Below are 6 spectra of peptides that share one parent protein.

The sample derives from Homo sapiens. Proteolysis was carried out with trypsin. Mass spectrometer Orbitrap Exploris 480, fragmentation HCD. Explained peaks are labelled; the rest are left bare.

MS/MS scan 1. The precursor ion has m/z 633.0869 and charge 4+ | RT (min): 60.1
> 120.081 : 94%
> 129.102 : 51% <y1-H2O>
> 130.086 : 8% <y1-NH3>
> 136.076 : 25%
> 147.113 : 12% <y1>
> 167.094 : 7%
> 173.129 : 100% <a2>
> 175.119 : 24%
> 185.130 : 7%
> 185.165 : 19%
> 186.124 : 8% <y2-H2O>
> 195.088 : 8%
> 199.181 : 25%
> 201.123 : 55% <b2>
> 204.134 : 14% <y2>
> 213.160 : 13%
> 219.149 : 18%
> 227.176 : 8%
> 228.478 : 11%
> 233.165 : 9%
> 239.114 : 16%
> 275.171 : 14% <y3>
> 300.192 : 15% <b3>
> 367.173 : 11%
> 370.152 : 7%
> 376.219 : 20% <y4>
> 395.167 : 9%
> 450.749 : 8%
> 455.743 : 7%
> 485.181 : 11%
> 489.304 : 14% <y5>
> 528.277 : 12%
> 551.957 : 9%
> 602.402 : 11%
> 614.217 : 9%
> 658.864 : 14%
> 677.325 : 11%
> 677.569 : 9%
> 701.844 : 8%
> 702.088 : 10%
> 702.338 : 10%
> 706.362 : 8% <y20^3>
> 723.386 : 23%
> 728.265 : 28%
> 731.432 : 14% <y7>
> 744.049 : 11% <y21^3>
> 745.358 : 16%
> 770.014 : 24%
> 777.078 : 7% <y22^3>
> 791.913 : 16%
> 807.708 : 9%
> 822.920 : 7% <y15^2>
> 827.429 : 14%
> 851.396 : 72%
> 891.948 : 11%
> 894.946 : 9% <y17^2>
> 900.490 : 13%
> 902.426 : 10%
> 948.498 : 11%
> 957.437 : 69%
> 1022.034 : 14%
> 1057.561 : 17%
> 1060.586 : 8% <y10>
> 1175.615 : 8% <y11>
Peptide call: SLVLAEKGSPEDKDSEIELLTAGK [almost certain, 99%]

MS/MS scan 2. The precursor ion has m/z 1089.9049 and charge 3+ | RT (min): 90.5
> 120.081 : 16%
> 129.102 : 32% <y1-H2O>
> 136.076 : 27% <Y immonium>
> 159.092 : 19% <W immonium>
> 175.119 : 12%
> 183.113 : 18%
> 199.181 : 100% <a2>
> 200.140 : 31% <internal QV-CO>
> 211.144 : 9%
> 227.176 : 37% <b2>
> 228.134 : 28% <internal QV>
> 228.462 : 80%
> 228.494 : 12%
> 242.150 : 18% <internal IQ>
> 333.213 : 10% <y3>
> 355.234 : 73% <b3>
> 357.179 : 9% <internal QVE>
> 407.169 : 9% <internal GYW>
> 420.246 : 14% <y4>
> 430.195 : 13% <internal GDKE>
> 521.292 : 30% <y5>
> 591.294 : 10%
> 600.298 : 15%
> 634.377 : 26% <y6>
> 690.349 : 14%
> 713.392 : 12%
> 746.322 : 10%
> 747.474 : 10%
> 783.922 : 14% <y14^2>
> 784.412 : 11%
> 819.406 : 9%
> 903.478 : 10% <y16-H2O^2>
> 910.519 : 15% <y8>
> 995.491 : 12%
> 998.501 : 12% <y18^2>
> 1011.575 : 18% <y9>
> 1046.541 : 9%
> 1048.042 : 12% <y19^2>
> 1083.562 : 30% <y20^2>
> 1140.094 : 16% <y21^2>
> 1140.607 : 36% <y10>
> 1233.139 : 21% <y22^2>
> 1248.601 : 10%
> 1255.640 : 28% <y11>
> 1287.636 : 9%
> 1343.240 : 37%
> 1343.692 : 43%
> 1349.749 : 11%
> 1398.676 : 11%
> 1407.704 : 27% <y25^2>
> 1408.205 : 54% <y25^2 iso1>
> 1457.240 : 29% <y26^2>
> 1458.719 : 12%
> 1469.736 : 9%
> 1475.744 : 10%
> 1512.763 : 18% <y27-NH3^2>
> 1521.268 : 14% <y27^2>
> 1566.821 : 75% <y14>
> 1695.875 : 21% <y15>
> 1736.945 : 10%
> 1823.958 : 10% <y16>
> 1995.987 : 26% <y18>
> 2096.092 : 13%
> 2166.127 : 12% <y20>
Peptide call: LIQVEGYWIAVGDKEPTIDETYILTSSVK [almost certain, 99%]

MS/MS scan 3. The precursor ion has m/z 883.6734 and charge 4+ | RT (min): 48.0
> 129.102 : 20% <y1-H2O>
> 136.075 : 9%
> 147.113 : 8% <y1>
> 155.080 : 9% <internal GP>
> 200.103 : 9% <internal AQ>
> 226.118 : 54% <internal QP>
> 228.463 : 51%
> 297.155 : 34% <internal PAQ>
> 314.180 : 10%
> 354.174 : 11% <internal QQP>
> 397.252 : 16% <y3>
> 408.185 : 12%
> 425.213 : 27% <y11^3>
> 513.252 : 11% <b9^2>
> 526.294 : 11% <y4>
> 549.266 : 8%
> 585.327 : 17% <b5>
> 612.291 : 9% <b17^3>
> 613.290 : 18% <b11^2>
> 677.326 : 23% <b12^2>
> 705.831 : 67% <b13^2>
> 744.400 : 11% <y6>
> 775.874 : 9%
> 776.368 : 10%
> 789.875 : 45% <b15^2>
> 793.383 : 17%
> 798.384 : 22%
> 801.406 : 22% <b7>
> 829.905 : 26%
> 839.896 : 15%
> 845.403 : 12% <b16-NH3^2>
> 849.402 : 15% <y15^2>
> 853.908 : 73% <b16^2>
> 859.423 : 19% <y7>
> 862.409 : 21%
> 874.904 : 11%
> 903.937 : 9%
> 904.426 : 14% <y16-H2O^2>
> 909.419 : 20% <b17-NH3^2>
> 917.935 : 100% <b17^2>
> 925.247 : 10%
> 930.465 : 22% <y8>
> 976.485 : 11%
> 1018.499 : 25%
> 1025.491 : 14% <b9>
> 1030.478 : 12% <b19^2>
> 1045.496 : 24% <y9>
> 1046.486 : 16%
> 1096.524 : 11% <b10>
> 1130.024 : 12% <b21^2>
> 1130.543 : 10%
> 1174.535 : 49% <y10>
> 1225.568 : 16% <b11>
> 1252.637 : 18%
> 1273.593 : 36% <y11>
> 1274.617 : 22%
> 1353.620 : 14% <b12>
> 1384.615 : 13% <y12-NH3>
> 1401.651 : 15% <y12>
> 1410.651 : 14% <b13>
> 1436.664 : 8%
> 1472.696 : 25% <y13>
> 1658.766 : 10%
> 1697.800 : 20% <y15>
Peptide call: LRTVDTDSHAEQGPAQQPQAQVEDADAFEHIK [almost certain, 99%]

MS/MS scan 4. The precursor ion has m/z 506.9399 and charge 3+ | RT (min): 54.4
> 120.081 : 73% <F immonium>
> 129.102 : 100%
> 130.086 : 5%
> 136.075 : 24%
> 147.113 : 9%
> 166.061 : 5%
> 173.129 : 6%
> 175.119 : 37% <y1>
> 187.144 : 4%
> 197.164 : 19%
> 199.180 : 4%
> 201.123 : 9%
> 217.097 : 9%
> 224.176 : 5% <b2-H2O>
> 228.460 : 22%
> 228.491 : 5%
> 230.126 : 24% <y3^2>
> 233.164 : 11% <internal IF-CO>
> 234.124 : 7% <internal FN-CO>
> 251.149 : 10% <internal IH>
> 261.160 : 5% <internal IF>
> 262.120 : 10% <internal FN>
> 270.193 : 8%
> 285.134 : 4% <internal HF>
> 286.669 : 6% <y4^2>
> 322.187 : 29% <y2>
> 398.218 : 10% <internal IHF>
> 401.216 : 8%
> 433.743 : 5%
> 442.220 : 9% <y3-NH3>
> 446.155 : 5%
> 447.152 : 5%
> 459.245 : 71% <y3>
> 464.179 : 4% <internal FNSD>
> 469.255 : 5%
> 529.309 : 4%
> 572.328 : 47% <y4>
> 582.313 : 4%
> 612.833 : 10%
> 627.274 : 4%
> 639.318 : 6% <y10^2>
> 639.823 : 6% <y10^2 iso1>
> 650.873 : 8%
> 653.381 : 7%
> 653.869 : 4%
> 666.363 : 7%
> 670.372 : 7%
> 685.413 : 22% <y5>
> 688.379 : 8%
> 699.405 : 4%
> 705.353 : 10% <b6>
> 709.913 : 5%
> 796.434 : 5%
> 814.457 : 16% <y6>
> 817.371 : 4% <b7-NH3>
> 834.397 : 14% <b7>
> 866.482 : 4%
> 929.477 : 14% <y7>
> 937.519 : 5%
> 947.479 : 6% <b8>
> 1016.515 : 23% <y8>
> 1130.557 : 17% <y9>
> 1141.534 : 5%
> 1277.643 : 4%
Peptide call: KIFNSDELIHFR [almost certain, 99%]
Likely co-fragmented peptide: RLPFSSLSSLASLHKPER, 4+, precursor 507.04. Ions: 270.193 [b2], 401.216 [y3], 529.309 [y4], 666.363 [y5], 688.379 [b6], 866.482 [y7], 937.519 [y8]

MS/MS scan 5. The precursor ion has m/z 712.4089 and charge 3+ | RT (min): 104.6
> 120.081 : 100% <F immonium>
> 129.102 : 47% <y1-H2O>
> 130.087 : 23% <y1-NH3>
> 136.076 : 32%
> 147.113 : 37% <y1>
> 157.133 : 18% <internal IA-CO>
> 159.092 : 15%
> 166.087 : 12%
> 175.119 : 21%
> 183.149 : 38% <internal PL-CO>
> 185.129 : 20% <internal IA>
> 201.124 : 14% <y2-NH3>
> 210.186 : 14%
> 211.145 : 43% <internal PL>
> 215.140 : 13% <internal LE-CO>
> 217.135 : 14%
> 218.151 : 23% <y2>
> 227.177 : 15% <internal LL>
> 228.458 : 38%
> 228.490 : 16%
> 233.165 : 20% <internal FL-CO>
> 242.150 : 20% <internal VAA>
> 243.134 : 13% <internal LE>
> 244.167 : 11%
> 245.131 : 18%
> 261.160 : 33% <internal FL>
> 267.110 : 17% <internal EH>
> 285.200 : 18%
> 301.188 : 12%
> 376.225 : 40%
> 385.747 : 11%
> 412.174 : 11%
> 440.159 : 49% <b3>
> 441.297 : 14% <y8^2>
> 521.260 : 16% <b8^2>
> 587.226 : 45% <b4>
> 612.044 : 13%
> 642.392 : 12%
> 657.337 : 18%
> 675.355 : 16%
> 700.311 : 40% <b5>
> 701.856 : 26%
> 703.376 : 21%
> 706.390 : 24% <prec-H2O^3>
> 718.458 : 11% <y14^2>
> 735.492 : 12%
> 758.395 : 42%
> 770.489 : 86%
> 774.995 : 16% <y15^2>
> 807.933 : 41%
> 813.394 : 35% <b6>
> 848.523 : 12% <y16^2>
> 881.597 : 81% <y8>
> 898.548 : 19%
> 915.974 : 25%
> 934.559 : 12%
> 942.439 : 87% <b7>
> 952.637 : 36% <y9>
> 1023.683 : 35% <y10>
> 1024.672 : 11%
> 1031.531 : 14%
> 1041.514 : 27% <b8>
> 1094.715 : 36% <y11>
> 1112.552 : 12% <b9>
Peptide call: [Acetyl]-MEHFLLEVAAAPLRLIAAK [almost certain, 99%]

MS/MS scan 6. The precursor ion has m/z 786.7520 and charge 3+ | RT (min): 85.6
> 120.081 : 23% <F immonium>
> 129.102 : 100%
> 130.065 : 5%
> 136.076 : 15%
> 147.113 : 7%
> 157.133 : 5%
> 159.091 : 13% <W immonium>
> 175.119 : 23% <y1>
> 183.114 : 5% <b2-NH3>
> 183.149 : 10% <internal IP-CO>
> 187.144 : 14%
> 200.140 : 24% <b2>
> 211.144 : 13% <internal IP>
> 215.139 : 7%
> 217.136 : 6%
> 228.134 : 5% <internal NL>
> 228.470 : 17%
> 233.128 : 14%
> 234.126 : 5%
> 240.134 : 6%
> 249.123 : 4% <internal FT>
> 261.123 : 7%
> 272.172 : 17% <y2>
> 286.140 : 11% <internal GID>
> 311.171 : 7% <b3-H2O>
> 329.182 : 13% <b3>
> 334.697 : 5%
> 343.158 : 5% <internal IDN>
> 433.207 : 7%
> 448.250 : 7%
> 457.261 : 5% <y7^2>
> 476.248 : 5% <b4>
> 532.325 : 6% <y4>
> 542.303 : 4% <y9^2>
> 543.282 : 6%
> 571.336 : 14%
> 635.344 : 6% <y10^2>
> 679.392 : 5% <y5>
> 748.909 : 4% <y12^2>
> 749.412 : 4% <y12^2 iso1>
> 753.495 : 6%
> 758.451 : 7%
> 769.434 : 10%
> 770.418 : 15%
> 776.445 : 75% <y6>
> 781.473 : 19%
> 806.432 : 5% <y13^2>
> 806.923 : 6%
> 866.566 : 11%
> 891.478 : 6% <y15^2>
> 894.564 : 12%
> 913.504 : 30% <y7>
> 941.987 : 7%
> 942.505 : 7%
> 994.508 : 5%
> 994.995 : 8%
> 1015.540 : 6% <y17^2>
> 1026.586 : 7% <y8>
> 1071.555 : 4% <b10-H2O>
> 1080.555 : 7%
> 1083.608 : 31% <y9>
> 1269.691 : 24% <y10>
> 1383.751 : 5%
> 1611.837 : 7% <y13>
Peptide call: AKEFTGIDNLWGIHPFFIPR [almost certain, 99%]

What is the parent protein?
Midasin (MDN1, Q9NU22).